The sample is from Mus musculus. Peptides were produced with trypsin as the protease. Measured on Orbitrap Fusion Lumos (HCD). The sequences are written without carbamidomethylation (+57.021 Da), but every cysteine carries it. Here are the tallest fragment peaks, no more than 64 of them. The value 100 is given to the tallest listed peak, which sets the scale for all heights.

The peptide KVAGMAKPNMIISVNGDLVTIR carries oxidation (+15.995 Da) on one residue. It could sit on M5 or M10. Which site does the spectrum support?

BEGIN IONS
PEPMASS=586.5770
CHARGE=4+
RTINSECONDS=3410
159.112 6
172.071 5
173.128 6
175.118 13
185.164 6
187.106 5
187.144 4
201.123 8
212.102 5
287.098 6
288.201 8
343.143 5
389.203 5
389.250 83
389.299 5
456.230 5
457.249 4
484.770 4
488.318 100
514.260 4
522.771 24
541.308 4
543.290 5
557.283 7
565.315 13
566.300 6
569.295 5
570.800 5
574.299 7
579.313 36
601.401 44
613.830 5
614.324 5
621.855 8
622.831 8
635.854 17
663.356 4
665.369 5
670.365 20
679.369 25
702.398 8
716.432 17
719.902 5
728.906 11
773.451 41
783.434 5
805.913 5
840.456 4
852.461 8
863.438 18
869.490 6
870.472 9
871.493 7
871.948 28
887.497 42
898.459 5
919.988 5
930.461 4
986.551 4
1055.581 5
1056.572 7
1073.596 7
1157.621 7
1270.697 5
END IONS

M5 carries the modification: KVAGM(ox)AKPNMIISVNGDLVTIR. What is seen for b_9++ at 457.249, b_6 at 574.299 and b_7 at 702.398 fits M5 and does not fit M10.

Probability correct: 99%
Ion assignments:
488.32,y_4
389.25,y_3
601.40,y_5
887.50,y_8
773.45,y_7
579.31,b_11++
871.95,b_17++
679.37,b_13++
522.77,b_10++
670.37,b_13-H2O++
863.44,b_17-NH3++
716.43,y_6
635.85,b_12++
175.12,y_1
728.91,b_14++
870.47,y_8-NH3
201.12,IS internal
702.40,b_7
288.20,y_2
574.30,b_6
557.28,b_6-NH3
1056.57,y_10-NH3
1073.60,y_10
1157.62,b_11
287.10,NGD internal
173.13,IS-CO internal
869.49,y_8-H2O
159.11,SV-CO internal
719.90,b_14-H2O++
805.91,b_16-NH3++
456.23,PNMI internal
343.14,PNM internal
570.80,b_11-NH3++
212.10,PN internal
1055.58,y_10-H2O
172.07,NG internal
543.29,b_16+++
1270.70,b_12
919.99,b_18-NH3++
187.11,SV internal
986.55,y_9
663.36,y_18+++
457.25,b_9++
514.26,b_10-NH3++